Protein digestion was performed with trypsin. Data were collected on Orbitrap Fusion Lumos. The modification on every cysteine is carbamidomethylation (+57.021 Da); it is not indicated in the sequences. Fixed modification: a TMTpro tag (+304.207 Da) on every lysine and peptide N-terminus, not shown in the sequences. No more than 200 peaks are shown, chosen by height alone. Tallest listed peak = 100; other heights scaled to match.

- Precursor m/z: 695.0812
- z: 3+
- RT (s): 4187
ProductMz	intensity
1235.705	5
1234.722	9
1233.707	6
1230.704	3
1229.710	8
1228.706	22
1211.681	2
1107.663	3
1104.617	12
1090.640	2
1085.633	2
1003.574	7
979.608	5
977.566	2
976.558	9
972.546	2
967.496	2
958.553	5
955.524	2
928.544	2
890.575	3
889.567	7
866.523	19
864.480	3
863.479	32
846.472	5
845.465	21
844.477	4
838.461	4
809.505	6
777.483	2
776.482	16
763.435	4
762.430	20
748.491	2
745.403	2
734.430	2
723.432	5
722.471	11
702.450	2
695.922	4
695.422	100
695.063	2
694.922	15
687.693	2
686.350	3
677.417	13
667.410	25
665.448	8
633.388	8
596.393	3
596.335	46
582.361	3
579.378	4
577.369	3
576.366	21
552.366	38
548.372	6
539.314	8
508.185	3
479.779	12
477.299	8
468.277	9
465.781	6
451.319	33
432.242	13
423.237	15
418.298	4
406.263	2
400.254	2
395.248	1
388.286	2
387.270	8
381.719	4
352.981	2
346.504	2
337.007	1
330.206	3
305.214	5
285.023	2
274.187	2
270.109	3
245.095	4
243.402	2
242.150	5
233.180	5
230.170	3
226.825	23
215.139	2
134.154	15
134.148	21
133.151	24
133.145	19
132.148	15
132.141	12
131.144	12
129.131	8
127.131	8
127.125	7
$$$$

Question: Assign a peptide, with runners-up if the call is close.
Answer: TAVGQ(deam)TIQIGSGITK (confidence 99%)

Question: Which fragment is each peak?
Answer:
- y1 +K, 451.319
- y2 +T, 552.366
- y3 +I, 665.448
- y4 +G, 722.471
- y5 +S, 809.505
- y6 +G, 866.523
- y7 +I, 979.608
- y8 +Q, 1107.663
- b1 +T, 406.263
- b2 +A, 477.299
- b3 +V, 576.366
- b4 +G, 633.388
- b5 +Q(deam), 762.430
- b6 +T, 863.479
- b7 +I, 976.558
- b8 +Q, 1104.617
- y8-17, 1090.640
- b5-17, 745.403
- b6-18, 845.465
- b7-18, 958.553
- a3, 548.372
- a5, 734.430
- int TI, 215.139
- int IQ, 242.150
- intact tag, 305.214
- reporter, 127.125
- reporter, 127.131
- reporter, 129.131
- reporter, 131.144
- reporter, 132.141
- reporter, 132.148
- reporter, 133.145
- reporter, 133.151
- reporter, 134.148
- reporter, 134.154
- b3+i, 577.369
- b5+i, 763.435
- b6-18+i, 846.472
- b6+i, 864.480
- b7+i, 977.566

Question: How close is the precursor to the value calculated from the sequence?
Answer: The mass error is +1.7 ppm, as the calculated m/z is 695.0800.

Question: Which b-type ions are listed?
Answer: b1, b2, b3, b4, b5, b6, b7 and b8.